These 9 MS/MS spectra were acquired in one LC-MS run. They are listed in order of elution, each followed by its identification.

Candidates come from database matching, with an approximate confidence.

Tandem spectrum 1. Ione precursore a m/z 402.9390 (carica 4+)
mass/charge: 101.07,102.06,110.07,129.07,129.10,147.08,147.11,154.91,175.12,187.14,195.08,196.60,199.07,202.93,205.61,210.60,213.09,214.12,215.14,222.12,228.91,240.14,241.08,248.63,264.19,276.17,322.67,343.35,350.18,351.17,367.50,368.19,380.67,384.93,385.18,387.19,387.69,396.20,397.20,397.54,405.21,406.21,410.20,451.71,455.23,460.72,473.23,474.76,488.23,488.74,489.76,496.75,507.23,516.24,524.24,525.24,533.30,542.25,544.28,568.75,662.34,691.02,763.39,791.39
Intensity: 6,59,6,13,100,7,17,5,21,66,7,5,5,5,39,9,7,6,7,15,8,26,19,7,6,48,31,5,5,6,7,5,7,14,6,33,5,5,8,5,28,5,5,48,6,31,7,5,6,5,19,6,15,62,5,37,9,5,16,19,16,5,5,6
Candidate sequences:
#1 EKQSSEEEEKETR: 0.99
Interpreted peaks:
101.07,immonium Q
102.06,a1
175.12,y1
240.14,b2-H2O
276.17,y2
322.67,y5-H2O^2
368.19,b3-H2O
387.19,y3-H2O
387.69,y6-NH3^2
396.20,y6^2
405.21,y3
451.71,y7-H2O^2
455.23,b4-H2O
460.72,y7^2
473.23,b4
488.23,int. EKET
516.24,y8-H2O^2
525.24,y8^2
533.30,y4
542.25,b5-H2O
568.75,y9^2
662.34,y5
791.39,y6

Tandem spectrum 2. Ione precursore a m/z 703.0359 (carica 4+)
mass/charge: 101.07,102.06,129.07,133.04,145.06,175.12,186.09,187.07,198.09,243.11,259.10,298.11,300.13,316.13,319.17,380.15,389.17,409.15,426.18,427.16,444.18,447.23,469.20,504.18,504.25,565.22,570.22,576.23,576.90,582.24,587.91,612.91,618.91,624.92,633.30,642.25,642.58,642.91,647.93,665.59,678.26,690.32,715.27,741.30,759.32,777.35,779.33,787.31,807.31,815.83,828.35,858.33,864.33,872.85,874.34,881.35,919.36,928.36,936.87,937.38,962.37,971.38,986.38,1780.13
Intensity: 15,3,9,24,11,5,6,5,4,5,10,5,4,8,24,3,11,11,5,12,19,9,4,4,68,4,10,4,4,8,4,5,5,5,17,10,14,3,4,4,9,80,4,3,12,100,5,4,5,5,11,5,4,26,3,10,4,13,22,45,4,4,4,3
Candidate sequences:
#1 GSGGGQGSNGQGSSSHSSGGNQC[+57.0215]SGEGQGSR: 0.99
Interpreted peaks:
101.07,immonium Q
102.06,immonium E
133.04,immonium C(cam)
145.06,b2
175.12,y1
186.09,int. GQ
187.07,int. GE
243.11,int. NQ
259.10,b4
298.11,b5-H2O
300.13,int. NGQ
316.13,b5
319.17,y3
389.17,y8^2
426.18,b6-H2O
427.16,b6-NH3
444.18,b6
447.23,y4
469.20,y9^2
504.25,y5
570.22,b8-H2O
633.30,y6
690.32,y7
741.30,y23^3
777.35,y8
787.31,b19^2
807.31,b20-NH3^2
815.83,b20^2
864.33,b21-NH3^2
872.85,b21^2
881.35,y18-NH3^2
919.36,y9-H2O
928.36,b22-NH3^2
936.87,b22^2
937.38,y9

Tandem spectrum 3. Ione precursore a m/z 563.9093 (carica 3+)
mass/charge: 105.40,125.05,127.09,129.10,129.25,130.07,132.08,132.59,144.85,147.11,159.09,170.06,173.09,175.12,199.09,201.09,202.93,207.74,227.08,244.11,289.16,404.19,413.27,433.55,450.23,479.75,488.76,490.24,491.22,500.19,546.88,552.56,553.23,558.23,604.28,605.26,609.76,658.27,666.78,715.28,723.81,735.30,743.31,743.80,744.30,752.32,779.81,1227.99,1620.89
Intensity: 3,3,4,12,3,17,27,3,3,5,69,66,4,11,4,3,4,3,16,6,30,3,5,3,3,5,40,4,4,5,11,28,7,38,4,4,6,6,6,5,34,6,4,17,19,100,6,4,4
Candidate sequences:
#1 WGNNNRDNNNSN[+0.9840]NR: 0.90
Interpreted peaks:
159.09,immonium W
175.12,y1
244.11,b2
289.16,y2
404.19,y3
491.22,y4
558.23,parent-NH3^3
605.26,y5
609.76,y10^2
658.27,y11-NH3^2
666.78,y11^2
715.28,y12-NH3^2
723.81,y12^2
743.31,y13-H2O^2
743.80,y13-NH3^2
744.30,y13-NH3^2 M+1
752.32,y13^2

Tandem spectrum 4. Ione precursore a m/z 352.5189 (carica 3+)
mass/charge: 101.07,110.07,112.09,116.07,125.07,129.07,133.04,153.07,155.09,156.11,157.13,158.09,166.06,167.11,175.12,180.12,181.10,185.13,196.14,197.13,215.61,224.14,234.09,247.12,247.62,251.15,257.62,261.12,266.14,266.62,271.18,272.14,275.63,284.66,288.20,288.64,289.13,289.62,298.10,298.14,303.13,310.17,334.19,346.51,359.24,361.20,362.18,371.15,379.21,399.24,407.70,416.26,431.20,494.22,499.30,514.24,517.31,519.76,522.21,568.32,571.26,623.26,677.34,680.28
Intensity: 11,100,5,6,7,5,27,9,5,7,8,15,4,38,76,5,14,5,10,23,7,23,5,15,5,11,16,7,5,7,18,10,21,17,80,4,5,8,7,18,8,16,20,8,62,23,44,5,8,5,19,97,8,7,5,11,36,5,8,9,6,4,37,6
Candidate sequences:
#1 QLHC[+57.0215]TGALR: 0.99
Interpreted peaks:
101.07,a1
110.07,immonium H
112.09,immonium R-NH3
129.07,int. GA
133.04,immonium C(cam)
157.13,int. AL-CO
158.09,y1-NH3
175.12,y1
180.12,y3^2
181.10,b3-H2O^2
185.13,int. AL
224.14,b2-H2O
251.15,int. LH
261.12,b4-H2O^2
271.18,y2-NH3
272.14,y7^3
288.20,y2
298.10,int. HC[+57.0215]
346.51,parent-H2O^3
359.24,y3
361.20,b3-H2O
362.18,b3-NH3
379.21,b3
399.24,y4-NH3
407.70,y7^2
416.26,y4
499.30,y5-H2O
517.31,y5
522.21,b4-NH3
623.26,b5-NH3
677.34,y6
680.28,b6-NH3

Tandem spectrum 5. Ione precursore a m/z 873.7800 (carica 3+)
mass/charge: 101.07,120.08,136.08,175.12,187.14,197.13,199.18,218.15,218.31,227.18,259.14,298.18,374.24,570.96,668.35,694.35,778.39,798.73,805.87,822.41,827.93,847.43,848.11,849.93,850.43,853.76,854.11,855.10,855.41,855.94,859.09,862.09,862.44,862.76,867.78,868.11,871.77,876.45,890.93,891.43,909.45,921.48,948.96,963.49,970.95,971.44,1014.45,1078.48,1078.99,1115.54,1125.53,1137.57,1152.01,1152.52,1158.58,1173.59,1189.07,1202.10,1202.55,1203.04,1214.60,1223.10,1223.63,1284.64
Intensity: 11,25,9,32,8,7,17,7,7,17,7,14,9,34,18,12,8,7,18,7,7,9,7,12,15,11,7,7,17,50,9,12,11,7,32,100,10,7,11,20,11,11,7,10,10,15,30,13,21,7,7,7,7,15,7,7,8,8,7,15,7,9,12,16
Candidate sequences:
#1 LLFFWSDRRNPHEVQPSYATR: 0.90
Interpreted peaks:
101.07,immonium Q
120.08,immonium F
136.08,immonium Y
175.12,y1
199.18,a2
227.18,b2
259.14,y2-NH3
374.24,b3
668.35,b10^2
694.35,y6
822.41,y7
847.43,y14-NH3^2
849.93,b13^2
850.43,b13^2 M+1
855.94,y14^2
867.78,parent-H2O^3
868.11,parent-NH3^3
891.43,b7-H2O
909.45,b7
921.48,y8
963.49,b15^2
1214.60,b20-NH3^2
1223.10,b20^2
1284.64,y11

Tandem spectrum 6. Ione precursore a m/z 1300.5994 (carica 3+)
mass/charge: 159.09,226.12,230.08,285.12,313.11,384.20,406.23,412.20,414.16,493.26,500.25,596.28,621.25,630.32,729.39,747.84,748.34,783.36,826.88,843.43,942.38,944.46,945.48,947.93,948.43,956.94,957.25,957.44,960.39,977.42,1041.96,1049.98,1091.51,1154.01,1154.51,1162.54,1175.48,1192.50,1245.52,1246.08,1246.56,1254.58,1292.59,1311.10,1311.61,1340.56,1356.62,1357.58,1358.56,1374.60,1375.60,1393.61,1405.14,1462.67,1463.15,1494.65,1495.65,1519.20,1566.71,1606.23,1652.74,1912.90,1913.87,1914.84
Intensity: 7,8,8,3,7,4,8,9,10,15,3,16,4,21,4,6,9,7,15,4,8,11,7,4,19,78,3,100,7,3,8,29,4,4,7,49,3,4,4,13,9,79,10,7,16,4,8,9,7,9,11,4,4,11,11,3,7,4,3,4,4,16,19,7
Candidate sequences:
#1 DNTTGSNSSLNTSLPSPGAWPYSASDNSFTNVHSTSAK: 0.90
Interpreted peaks:
159.09,immonium W
226.12,int. PGA
230.08,b2
313.11,b3-H2O
406.23,y4
412.20,int. PGAW
414.16,b4-H2O
493.26,y5
596.28,int. PSPGAW
621.25,int. PYSASD
630.32,y6
729.39,y7
747.84,y14^2
783.36,y15^2
826.88,y16^2
843.43,y8
947.93,y18-H2O^2
948.43,y18-NH3^2
956.94,y18^2
957.44,y18^2 M+1
960.39,b10-NH3
977.42,b10
1049.98,y19^2
1154.01,y22-NH3^2
1154.51,y22-NH3^2 M+1
1162.54,y22^2
1175.48,b12-NH3
1192.50,b12
1246.08,y24-NH3^2
1254.58,y24^2
1311.10,y25^2
1311.61,y25^2 M+1
1374.60,b14-H2O
1375.60,b14-NH3
1405.14,y27^2
1494.65,y14
1652.74,y16
1912.90,y18

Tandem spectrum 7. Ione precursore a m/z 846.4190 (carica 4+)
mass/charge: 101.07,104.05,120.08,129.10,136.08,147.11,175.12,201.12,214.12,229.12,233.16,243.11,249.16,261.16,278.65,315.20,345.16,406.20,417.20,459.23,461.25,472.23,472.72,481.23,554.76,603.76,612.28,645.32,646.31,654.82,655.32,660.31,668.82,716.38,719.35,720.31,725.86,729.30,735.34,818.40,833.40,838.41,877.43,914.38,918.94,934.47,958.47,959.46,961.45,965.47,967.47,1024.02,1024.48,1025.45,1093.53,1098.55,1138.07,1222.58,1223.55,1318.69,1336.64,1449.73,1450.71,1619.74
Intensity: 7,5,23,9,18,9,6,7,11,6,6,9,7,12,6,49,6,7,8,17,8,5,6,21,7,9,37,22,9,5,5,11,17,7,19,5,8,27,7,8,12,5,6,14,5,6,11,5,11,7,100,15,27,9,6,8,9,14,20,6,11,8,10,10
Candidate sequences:
#1 TRGGSPYNQFDIIPGDTLGGHTGPAGDSWLPAK: 0.90
Interpreted peaks:
101.07,immonium Q
120.08,immonium F
129.10,y1-H2O
136.08,immonium Y
147.11,y1
201.12,y2-NH3
229.12,int. DI
243.11,int. NQ
278.65,b6^2
315.20,y3
417.20,b8^2
459.23,b5
472.72,b9-NH3^2
481.23,b9^2
554.76,b10^2
603.76,b11-NH3^2
612.28,b11^2
645.32,y20^3
660.31,b12-NH3^2
668.82,b12^2
719.35,b7
725.86,y15^2
833.40,b8
918.94,y19^2
958.47,b18-NH3^2
961.45,b9
967.47,y20^2
1098.55,y11
1138.07,y23^2
1223.55,b11
1336.64,b12
1449.73,b13
1450.71,y15

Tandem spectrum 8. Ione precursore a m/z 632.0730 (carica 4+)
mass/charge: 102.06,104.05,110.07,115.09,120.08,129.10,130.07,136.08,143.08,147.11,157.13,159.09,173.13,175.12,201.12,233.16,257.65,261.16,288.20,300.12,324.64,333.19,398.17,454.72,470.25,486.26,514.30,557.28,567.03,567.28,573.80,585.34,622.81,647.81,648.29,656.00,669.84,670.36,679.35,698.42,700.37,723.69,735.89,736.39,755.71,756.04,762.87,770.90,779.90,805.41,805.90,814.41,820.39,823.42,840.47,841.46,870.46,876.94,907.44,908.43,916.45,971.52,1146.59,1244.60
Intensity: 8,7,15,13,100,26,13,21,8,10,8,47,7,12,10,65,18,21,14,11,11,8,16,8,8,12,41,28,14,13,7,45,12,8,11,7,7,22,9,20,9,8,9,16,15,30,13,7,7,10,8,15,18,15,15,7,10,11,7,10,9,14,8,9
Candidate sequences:
#1 FLPSDPNHFIIGTDMGLISHGTR: 0.99
Interpreted peaks:
104.05,immonium M
110.07,immonium H
120.08,immonium F
173.13,int. IS-CO
175.12,y1
201.12,int. IS
233.16,a2
261.16,b2
300.12,int. PSD
333.19,y3
454.72,b8^2
470.25,y4
486.26,y9^2
557.28,y5
567.03,y21^4
567.28,y21^4 M+1
622.81,y12^2
656.00,y18^3
669.84,b12^2
670.36,y6
679.35,y13^2
735.89,y14^2
755.71,y21^3
756.04,y21^3 M+1
840.47,y8
908.43,b8
971.52,y9
1244.60,y12

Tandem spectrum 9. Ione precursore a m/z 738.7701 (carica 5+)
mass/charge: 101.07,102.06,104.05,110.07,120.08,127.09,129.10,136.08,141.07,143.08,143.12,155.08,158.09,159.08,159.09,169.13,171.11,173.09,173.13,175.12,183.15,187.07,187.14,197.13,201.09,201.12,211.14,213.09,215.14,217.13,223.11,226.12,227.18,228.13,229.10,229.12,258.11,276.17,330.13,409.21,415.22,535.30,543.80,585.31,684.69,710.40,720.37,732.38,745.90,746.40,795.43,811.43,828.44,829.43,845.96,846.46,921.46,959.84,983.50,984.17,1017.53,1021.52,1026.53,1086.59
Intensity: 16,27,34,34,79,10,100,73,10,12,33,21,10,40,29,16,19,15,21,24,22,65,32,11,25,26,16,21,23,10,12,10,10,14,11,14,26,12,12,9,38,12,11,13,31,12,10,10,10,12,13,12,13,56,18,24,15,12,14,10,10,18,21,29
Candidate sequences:
#1 DAAEELNASSRPQTWDEVTVEFKPGLFHGVGFR: 0.90
Interpreted peaks:
101.07,immonium Q
102.06,immonium E
110.07,immonium H
120.08,immonium F
158.09,y1-NH3
159.08,a2
159.09,immonium W
175.12,y1
187.07,b2
258.11,b3
330.13,int. AEE
535.30,y5
543.80,y10^2
745.90,y13^2
746.40,y13^2 M+1
795.43,y14^2
845.96,y15^2
846.46,y15^2 M+1
1017.53,y18^2
1086.59,y10

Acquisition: Organism(s): Homo sapiens. Conditions of this sample: strain: HEK293T; medium: DMEM with 10% fetal calf serum and 2 mM glutamine; method: Q Exactive, HCD, label-free. The proteins were cleaved with trypsin. Ion dissociation was performed by HCD.